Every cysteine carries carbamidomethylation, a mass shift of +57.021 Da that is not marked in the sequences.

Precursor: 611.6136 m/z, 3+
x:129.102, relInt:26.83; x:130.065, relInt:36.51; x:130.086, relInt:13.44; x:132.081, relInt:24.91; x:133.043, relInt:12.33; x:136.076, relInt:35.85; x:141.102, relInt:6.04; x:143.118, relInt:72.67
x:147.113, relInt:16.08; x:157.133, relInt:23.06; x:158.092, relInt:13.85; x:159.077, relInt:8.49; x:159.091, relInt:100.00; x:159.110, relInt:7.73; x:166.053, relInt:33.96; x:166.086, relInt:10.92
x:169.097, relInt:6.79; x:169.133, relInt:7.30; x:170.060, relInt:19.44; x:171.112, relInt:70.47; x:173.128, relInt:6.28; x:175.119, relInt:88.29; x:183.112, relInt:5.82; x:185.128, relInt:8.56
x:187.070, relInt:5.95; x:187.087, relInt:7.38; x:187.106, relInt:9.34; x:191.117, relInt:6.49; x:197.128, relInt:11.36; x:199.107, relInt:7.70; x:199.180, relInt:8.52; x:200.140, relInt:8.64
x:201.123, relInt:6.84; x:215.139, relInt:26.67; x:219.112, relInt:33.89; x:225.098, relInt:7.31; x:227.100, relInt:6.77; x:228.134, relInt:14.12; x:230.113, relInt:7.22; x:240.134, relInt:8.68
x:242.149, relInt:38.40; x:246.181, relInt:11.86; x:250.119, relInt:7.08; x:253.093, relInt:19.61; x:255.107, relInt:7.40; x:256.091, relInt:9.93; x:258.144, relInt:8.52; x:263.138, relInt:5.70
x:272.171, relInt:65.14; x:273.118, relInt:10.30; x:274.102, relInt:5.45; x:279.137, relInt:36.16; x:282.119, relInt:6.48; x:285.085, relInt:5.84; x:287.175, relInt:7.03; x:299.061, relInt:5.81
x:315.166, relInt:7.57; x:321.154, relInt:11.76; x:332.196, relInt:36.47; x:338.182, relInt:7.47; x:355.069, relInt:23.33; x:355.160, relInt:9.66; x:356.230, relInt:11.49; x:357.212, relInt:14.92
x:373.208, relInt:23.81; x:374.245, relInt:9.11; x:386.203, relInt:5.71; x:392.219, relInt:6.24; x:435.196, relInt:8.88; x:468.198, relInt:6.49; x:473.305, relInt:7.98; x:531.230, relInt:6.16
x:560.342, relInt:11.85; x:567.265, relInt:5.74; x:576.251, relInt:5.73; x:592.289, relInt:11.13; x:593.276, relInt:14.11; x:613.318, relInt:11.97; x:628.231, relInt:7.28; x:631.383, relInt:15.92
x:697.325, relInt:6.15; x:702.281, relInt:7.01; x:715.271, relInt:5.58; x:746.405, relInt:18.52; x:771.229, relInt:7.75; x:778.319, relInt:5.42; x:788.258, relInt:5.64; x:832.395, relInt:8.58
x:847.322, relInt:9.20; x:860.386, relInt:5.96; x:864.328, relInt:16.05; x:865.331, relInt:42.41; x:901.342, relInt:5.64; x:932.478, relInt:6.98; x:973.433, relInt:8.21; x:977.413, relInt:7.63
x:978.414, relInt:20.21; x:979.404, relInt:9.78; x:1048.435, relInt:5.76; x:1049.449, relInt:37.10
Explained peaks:
* 159.09 = imm. W
* 129.10 = y1-H2O
* 746.41 = y7
* 147.11 = y1
* 631.38 = y6
* 357.21 = y3-NH3
* 130.09 = y1-NH3
* 133.04 = imm. C(cam)
* 246.18 = y2
* 560.34 = y5
* 356.23 = y3-H2O
* 374.25 = y3
* 473.31 = y4
* 628.23 = b5
* 932.48 = y8
* 468.20 = b4
* 901.34 = b7
* 788.26 = b6
Ranked matches: {"WSGHCCLWDASVQVK": "99%"}
Chemical formula: C80H117N23O23S2
Calculated mass: 1831.8134 Da
Matched intensity: 19%
Backbone bonds with an ion: 11 of 14
Source protein: Uromodulin (UMOD, P07911)
Position in protein: 251-265
Precursor neutral mass: 1831.819 Da
Peptide ends: one end was not made by the enzyme

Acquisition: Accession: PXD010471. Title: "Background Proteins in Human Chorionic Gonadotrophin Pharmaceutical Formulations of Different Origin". The sample originates from Homo sapiens. The protease used was trypsin. Instrument used: Q Exactive. Fragmentation used: HCD.